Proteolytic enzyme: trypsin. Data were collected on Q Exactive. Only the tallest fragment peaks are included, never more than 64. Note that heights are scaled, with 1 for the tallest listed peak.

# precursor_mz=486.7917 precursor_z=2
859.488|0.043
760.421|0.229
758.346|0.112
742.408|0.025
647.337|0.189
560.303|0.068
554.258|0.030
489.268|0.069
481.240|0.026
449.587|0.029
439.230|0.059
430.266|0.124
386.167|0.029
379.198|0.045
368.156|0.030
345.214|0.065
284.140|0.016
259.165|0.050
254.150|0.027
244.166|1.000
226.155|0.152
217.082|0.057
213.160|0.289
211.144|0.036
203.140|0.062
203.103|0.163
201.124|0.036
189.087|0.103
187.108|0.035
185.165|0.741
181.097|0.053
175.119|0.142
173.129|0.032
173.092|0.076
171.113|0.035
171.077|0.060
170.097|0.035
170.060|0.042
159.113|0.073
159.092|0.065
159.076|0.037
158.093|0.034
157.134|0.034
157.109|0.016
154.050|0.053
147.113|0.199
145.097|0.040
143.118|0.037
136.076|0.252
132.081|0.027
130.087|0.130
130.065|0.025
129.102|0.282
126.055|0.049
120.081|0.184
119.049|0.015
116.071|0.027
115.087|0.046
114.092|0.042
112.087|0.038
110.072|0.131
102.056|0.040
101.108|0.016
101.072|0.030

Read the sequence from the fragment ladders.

With m/z 486.7917 and charge 2+, the precursor has a neutral mass of 971.569 Da.

Stepping through the y ions from the C-terminus, beginning from water plus a proton (19.018):
y1 147.113: +128.095 = K
y2 244.166: +97.053 = P
y3 345.214: +101.048 = T
y5 489.268: +144.054 = maybe G + S; order not shown
y6 560.303: +71.035 = A
y7 647.337: +87.034 = S
y8 760.421: +113.084 = L/I
y9 859.488: +99.067 = V
From the last y ion to the intact peptide (MH+): 113.09 = L/I

Sequence with mass gaps: LVLSA[gap 144.054]TPK. L = Leu or Ile.

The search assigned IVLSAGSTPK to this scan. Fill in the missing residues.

144.054: GS, 144.053 by calculation
The peptide's calculated mass is 971.565 Da.

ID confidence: secure
Ion assignments: 101.108 = K immonium, 129.102 = y1-H2O, 130.087 = y1-NH3, 147.113 = y1, 159.076 = internal SA, 171.077 = internal ST-H2O, 173.129 = internal LS-CO, 185.165 = a2, 189.087 = internal ST, 201.124 = internal LS, 213.160 = b2, 226.155 = y2-H2O, 244.166 = y2, 345.214 = y3, 489.268 = y5, 560.303 = y6, 647.337 = y7, 742.408 = y8-H2O, 760.421 = y8, 859.488 = y9